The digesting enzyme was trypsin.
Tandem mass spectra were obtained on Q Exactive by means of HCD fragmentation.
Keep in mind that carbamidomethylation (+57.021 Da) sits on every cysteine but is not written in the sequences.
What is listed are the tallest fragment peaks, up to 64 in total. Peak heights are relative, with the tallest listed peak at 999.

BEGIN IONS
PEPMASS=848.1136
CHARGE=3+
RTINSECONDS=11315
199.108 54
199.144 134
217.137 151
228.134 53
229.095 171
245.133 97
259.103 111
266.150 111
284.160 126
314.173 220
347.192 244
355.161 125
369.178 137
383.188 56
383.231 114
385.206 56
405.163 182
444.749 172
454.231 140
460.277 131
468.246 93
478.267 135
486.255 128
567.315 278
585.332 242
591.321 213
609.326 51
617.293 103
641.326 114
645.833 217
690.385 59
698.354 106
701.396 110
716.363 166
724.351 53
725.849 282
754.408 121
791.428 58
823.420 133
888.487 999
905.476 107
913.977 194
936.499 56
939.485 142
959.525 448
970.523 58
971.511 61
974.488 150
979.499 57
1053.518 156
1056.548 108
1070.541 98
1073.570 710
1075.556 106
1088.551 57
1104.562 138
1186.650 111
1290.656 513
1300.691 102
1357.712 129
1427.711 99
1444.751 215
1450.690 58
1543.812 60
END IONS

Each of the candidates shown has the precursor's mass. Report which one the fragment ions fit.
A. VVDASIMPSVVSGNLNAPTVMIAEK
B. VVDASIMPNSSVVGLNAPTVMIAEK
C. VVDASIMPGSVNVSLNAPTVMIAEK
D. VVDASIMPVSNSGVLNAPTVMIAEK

Answer A: VVDASIMPSVVSGNLNAPTVMIAEK.

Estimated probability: 0.99
Identified fragments:
199.108  int PT
199.144  b2
217.137  int IM-CO
228.134  int NL
245.133  int IM
259.103  int SGN
266.150  int PSV-H2O
284.160  int PSV
314.173  b3
347.192  y3
383.231  int PSVV
385.206  b4
444.749  y8 2+
454.231  b5-H2O
460.277  y4
567.315  b6-H2O
585.332  b6
591.321  y5
690.385  y6
698.354  b7-H2O
716.363  b7
791.428  y7
888.487  y8
905.476  y18-NH3 2+
913.977  y18 2+
959.525  y9
979.499  y19 2+
1056.548  y10-NH3
1070.541  y21-H2O 2+
1073.570  y10
1186.650  y11
1300.691  y12
1357.712  y13
1427.711  y14-NH3
1444.751  y14
1543.812  y15